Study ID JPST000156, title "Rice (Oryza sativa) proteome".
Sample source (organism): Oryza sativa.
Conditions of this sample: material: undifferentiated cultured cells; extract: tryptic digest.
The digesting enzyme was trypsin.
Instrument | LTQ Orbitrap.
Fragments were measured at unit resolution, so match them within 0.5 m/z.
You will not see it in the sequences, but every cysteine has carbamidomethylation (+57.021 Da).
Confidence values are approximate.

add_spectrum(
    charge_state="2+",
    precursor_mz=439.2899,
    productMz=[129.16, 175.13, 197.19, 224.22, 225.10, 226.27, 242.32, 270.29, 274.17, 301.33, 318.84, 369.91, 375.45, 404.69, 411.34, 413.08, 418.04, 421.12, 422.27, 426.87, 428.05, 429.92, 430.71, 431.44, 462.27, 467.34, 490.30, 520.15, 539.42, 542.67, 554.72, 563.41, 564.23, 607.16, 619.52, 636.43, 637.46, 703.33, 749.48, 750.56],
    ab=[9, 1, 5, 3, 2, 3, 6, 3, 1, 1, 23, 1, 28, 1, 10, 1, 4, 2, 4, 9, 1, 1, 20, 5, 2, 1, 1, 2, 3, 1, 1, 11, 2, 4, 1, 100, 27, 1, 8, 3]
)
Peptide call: KLPKHVR
Confidence: firm, 99%
PTMs: none; Precursor mass error: -0.6 ppm; Explained intensity: 68%; Cleavages seen: 4 of 6; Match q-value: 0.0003; Measured neutral mass: 876.565 Da
Fragment assignments:
- 224.22: b2-H2O
- 242.32: b2
- 270.29: y4(2+)
- 318.84: y5(2+)
- 375.45: y6(2+)
- 411.34: y3
- 539.42: y4
- 636.43: y5
- 637.46: y5 iso1
- 749.48: y6
- 750.56: y6 iso1